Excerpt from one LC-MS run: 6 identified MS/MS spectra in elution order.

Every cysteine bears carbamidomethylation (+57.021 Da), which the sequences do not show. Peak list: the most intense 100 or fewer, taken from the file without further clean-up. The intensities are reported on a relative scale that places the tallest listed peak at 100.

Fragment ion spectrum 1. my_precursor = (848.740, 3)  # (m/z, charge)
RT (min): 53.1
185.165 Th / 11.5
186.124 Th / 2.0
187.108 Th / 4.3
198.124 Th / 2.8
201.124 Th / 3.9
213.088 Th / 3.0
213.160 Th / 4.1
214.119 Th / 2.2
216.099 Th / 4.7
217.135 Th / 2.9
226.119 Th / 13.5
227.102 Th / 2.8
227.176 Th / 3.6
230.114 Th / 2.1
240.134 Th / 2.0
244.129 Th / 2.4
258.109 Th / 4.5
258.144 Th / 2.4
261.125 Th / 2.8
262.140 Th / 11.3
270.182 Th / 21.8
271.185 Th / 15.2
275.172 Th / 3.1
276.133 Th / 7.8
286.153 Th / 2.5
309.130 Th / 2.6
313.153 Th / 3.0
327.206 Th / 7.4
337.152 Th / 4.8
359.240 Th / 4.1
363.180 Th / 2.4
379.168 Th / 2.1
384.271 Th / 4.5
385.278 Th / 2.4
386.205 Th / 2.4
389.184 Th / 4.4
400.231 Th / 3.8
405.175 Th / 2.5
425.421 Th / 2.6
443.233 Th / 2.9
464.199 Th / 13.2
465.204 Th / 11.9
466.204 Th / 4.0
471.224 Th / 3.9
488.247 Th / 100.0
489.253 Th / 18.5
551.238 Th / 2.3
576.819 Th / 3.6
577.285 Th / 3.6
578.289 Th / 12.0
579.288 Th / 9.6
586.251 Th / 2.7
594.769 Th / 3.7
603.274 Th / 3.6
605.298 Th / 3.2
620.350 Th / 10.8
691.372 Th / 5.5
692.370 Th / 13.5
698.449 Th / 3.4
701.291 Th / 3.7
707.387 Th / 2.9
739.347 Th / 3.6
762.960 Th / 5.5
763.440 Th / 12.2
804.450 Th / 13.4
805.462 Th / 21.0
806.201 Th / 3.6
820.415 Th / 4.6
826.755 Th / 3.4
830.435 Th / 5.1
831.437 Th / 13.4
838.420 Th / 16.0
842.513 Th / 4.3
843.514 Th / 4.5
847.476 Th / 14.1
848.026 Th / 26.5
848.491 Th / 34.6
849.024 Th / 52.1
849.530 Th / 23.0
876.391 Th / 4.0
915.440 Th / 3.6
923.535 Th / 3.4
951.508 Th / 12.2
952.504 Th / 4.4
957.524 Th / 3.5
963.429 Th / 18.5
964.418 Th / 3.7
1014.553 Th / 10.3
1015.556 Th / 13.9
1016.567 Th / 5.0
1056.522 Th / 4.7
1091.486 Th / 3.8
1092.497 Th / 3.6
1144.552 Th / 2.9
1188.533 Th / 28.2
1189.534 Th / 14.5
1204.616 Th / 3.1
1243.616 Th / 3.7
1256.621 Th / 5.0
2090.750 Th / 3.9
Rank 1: LVGHNVSMIFQEPQSCLDPSER as its M+1 isotope
Est. probability: 98%
Mods: only the fixed ones; Elemental formula: C108H171N31O36S2; Theoretical neutral mass: 2542.1944 Da
Assigned peaks: 185.165: a2; 186.124: int(NV-CO); 187.108: int(VS); 198.124: int(PQ-CO); 213.088: int(DP); 213.160: b2; 214.119: int(NV); 216.099: int(QS); 226.119: int(PQ); 227.102: int(EP); 230.114: int(QE-CO); 258.109: int(QE); 270.182: b3; 276.133: int(FQ); 286.153: y2-H2O; 309.130: int(GHN); 313.153: int(PQS); 405.175: int(FQE); 471.224: y4-NH3; 488.247: y4; 489.253: y4 13C; 586.251: y5-NH3; 594.769: y10(2+); 603.274: y5; 620.350: b6; 701.291: int(PQSCLD); 707.387: b7; 820.415: b8-H2O; 838.420: b8; 876.391: y7; 951.508: b9; 952.504: b9 13C; 963.429: y8; 1091.486: y9; 1092.497: y9 13C; 1188.533: y10; 1189.534: y10 13C

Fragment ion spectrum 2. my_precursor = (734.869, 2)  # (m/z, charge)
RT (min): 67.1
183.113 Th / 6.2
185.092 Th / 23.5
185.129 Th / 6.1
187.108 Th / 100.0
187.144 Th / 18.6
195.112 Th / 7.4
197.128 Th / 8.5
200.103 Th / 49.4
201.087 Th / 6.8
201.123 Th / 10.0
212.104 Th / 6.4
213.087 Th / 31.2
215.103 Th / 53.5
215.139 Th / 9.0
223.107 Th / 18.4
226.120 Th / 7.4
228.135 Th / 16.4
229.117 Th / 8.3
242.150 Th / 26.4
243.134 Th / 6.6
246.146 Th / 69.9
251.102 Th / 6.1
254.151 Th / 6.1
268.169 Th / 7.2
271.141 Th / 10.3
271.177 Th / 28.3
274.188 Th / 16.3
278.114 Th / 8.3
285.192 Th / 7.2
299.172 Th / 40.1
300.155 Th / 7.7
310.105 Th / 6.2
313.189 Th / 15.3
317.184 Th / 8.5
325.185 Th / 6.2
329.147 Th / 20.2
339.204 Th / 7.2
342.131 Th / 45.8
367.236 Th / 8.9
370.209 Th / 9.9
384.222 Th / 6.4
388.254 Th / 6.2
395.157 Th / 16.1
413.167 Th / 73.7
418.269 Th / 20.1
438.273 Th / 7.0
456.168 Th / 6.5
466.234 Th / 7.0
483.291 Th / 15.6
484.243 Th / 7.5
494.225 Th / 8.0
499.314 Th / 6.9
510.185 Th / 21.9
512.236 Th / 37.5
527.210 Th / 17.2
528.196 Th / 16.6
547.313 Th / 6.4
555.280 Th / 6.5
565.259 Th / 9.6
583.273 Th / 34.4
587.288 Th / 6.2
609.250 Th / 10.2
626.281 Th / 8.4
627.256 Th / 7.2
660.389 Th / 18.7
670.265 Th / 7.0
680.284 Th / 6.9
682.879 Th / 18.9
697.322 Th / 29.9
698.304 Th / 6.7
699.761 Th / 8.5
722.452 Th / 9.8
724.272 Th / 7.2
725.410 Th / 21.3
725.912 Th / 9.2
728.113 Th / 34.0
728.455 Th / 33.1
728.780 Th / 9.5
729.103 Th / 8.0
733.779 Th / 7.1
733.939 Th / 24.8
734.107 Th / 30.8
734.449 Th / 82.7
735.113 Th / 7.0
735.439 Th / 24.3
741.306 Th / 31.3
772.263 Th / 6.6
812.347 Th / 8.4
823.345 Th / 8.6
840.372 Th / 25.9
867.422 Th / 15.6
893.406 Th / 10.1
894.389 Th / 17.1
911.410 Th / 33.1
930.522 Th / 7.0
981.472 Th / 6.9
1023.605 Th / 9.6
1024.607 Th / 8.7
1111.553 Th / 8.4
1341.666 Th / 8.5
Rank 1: DVNPDEAVAIGAAVQ
Est. probability: 99%
Mods: none; Elemental formula: C62H101N17O24; Theoretical neutral mass: 1467.7205 Da
Assigned peaks: 187.108: a2; 200.103: int(GAA); 215.103: b2; 228.135: y2-H2O; 229.117: y2-NH3; 242.150: int(AVA); 246.146: y2; 299.172: y3-H2O; 300.155: y3-NH3; 313.189: int(AIGA); 317.184: y3; 329.147: b3; 342.131: int(PDE); 370.209: y4-H2O; 413.167: int(PDEA); 512.236: int(PDEAV); 583.273: int(PDEAVA); 670.265: b6; 724.272: b7-NH3; 741.306: b7; 823.345: b8-NH3; 840.372: b8; 893.406: b9-H2O; 894.389: b9-NH3; 911.410: b9

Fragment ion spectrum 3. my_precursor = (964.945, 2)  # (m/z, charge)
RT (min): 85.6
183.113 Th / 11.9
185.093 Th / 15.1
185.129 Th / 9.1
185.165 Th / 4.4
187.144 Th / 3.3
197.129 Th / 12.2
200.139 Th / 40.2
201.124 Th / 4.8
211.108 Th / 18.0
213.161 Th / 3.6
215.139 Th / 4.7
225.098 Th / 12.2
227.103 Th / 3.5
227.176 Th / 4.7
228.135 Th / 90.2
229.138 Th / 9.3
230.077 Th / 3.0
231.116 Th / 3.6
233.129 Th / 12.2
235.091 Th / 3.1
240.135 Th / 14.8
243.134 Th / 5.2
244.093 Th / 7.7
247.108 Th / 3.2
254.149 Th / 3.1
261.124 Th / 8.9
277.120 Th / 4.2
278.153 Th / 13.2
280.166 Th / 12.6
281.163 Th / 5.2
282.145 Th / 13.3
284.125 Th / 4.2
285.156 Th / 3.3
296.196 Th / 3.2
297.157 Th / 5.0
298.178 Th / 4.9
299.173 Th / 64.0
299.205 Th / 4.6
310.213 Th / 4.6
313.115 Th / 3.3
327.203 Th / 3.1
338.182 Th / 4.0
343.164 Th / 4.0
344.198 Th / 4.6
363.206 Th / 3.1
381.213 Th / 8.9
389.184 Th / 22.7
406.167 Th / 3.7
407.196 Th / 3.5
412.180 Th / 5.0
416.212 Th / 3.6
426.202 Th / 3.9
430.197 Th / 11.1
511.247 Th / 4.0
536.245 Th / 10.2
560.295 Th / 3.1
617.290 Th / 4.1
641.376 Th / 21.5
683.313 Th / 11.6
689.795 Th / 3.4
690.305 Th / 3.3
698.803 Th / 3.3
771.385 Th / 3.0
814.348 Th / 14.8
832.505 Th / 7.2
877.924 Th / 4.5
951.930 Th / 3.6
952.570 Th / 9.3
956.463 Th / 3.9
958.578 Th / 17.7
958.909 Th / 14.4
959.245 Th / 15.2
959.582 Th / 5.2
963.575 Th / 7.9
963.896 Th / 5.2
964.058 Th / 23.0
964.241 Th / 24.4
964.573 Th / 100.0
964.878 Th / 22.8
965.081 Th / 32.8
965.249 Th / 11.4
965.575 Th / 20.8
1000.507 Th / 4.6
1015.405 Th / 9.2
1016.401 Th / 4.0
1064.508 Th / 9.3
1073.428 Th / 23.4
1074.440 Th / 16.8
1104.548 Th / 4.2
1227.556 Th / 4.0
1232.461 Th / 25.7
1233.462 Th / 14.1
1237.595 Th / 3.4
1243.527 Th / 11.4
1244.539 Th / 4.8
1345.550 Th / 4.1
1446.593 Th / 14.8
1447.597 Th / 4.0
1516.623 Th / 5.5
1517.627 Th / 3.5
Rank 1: NLALGTDGIGSDMFEEMK as its M+1 isotope
Est. probability: 99%
Mods: none; Elemental formula: C81H130N20O30S2; Theoretical neutral mass: 1926.8703 Da
Assigned peaks: 185.129: int(LA); 200.139: a2; 211.108: b2-NH3; 228.135: b2; 229.138: b2 13C; 261.124: y2-NH3; 277.120: int(FE); 278.153: y2; 281.163: b3-H2O; 282.145: b3-NH3; 299.173: b3; 343.164: int(DGIG); 389.184: y3-H2O; 407.196: y3; 536.245: y4; 683.313: y5; 814.348: y6; 1073.428: y9; 1074.440: y9 13C; 1227.556: b13-H2O; 1243.527: y11; 1244.539: y11 13C; 1516.623: y14; 1517.627: y14 13C

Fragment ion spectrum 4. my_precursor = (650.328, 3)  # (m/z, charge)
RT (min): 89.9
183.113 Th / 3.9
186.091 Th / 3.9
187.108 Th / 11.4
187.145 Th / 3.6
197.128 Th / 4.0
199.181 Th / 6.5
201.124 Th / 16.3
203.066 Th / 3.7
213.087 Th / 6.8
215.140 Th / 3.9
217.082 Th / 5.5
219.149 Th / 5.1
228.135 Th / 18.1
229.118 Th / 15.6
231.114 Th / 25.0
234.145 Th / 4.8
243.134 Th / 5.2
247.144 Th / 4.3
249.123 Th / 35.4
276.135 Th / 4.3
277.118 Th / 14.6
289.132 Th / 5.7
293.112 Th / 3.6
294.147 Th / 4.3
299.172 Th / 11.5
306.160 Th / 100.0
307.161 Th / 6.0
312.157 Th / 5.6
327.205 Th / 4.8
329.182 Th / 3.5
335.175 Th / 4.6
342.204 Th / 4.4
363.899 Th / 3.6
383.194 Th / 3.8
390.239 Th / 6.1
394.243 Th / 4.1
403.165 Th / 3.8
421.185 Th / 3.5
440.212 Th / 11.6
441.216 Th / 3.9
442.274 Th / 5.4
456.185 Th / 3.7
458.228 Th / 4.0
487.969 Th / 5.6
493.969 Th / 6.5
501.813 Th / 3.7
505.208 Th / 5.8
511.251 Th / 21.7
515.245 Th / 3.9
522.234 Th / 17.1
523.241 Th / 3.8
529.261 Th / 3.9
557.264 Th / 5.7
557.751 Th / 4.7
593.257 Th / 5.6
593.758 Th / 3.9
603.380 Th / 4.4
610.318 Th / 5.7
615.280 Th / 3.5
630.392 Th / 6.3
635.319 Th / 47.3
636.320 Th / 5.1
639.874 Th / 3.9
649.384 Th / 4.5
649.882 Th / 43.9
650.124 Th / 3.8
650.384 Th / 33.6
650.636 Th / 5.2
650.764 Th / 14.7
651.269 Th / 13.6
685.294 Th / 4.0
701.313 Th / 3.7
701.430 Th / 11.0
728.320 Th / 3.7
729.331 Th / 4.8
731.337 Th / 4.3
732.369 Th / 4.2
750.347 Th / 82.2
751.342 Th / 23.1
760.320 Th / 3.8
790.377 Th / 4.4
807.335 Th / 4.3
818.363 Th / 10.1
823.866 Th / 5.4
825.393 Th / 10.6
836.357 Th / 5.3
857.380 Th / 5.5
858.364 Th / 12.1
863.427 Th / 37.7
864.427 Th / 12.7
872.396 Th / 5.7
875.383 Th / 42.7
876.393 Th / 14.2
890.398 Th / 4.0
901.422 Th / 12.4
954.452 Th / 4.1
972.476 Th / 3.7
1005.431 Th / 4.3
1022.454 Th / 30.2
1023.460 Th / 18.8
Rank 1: ETVQAVTDGALIDITDMR as its M+1 isotope
Est. probability: 99%
Mods: none; Elemental formula: C81H138N22O31S; Theoretical neutral mass: 1946.9619 Da
Assigned peaks: 183.113: int(TV-H2O); 187.145: int(IT-CO); 197.128: int(IT-H2O); 201.124: int(TV); 213.087: b2-H2O; 215.140: int(IT); 217.082: int(TD); 228.135: int(VQ); 229.118: int(ID); 289.132: y2-NH3; 299.172: int(VQA); 306.160: y2; 307.161: y2 13C; 312.157: b3-H2O; 329.182: int(TVQ); 342.204: int(LID); 421.185: y3; 440.212: b4-H2O; 441.216: b4-H2O 13C; 458.228: b4; 505.208: y4-NH3; 511.251: b5-H2O; 522.234: y4; 523.241: y4 13C; 529.261: b5; 610.318: b6-H2O; 635.319: y5; 636.320: y5 13C; 750.347: y6; 863.427: y7; 864.427: y7 13C; 901.422: b9; 954.452: b10-H2O; 972.476: b10

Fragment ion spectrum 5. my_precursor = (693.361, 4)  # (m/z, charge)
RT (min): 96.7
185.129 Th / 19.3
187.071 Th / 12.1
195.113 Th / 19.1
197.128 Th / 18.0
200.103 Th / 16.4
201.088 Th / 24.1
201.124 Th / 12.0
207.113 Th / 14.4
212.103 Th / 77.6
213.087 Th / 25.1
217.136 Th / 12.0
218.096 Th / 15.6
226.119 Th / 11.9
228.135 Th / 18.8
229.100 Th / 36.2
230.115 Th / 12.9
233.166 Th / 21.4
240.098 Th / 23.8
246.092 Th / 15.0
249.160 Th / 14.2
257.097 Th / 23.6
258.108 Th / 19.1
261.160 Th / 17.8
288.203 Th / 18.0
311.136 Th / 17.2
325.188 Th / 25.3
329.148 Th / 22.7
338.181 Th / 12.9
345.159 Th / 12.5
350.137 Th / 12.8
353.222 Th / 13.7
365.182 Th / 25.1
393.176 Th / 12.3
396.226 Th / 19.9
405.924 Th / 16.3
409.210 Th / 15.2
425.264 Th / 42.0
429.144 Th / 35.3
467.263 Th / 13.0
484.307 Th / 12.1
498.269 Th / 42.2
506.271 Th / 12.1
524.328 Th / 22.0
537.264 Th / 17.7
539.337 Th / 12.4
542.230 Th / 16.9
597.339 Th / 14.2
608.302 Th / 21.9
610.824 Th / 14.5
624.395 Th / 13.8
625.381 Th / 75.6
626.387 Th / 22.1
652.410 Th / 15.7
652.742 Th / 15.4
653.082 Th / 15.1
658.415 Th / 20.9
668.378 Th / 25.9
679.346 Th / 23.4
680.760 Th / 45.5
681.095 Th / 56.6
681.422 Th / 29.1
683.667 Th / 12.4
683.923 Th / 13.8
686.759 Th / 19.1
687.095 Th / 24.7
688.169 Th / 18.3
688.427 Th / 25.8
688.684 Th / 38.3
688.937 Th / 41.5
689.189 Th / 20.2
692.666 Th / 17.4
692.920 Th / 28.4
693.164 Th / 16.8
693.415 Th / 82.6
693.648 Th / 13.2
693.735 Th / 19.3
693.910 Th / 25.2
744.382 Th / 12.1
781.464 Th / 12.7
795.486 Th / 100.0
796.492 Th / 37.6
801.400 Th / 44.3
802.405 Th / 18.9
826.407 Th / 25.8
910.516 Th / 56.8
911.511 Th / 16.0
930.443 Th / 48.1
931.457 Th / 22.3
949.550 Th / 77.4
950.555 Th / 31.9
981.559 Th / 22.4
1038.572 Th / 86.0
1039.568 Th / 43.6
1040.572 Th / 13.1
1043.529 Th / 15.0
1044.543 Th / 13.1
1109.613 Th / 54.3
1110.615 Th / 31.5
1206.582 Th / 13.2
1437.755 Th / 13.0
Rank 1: GTAYPDPVQAAFIAEQAGADGITVHLR as its M+2 isotope
Est. probability: 99%
Mods: none; Elemental formula: C123H190N34O39; Theoretical neutral mass: 2767.3929 Da
Assigned peaks: 200.103: int(AGA); 212.103: b3-H2O; 230.115: b3; 288.203: y2; 311.136: int(AEQ-H2O); 325.188: int(PVQ); 329.148: int(AEQ); 338.181: int(TVH); 365.182: a4; 393.176: b4; 396.226: int(PVQA); 409.210: int(PDPV); 425.264: y3; 467.263: int(PVQAA); 524.328: y4; 608.302: int(PDPVQA); 610.824: y12-NH3(2+); 625.381: y5; 626.387: y5 13C; 795.486: y7; 796.492: y7 13C; 910.516: y8; 911.511: y8 13C; 981.559: y9; 1038.572: y10; 1039.568: y10 13C; 1040.572: y10 13C2; 1109.613: y11; 1110.615: y11 13C; 1437.755: y14

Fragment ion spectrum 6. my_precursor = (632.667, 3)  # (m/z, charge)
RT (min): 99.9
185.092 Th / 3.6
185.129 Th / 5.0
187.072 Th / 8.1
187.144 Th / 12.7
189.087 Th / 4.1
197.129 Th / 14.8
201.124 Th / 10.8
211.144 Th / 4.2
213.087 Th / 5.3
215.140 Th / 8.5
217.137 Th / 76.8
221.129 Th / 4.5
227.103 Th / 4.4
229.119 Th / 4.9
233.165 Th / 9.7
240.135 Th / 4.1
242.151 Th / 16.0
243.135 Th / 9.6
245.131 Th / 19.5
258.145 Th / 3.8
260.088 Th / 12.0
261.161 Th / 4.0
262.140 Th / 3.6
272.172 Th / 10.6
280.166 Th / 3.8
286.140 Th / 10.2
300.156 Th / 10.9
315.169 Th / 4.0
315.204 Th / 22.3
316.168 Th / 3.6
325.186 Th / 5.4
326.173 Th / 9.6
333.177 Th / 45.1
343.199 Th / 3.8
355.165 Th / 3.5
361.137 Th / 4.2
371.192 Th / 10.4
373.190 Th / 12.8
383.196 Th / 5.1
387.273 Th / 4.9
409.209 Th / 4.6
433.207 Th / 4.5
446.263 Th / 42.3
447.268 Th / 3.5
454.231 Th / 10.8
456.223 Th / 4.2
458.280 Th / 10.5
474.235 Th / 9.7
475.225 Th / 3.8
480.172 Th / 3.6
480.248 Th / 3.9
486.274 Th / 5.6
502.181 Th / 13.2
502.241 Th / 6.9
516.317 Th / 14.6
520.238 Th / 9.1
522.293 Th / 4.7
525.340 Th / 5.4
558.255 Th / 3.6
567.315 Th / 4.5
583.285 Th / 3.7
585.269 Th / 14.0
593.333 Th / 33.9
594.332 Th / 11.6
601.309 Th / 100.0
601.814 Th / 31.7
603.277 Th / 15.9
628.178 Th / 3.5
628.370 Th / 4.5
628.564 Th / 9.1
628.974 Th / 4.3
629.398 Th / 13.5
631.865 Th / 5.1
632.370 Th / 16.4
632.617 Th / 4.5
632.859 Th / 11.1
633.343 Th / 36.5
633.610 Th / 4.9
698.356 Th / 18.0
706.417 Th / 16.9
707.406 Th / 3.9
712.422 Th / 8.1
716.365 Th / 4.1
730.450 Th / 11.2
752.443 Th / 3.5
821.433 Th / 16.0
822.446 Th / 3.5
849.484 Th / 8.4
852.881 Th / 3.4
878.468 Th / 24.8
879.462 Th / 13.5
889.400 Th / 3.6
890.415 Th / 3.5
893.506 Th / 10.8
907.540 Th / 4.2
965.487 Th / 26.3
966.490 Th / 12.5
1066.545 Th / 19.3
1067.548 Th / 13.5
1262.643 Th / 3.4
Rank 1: MIAGLETITSGDLFIGEK as its M+1 isotope
Est. probability: 99%
Mods: none; Elemental formula: C84H139N19O28S; Theoretical neutral mass: 1893.9758 Da
Assigned peaks: 217.137: a2; 242.151: int(IAG); 245.131: b2; 258.145: y2-H2O; 260.088: int(SGD); 286.140: int(GDL); 300.156: int(GLE); 315.169: y3-H2O; 316.168: b3; 333.177: y3; 361.137: int(TSGD); 371.192: int(AGLE); 373.190: b4; 433.207: int(GDLF); 446.263: y4; 447.268: y4 13C; 458.280: a5; 486.274: b5; 593.333: y5; 594.332: y5 13C; 698.356: b7-H2O; 706.417: y6; 716.365: b7; 821.433: y7; 878.468: y8; 965.487: y9; 966.490: y9 13C; 1066.545: y10; 1067.548: y10 13C; 1262.643: y12-H2O

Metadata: Proteins were subjected to digestion with trypsin. Instrument used: Q Exactive. Fragmentation used: HCD.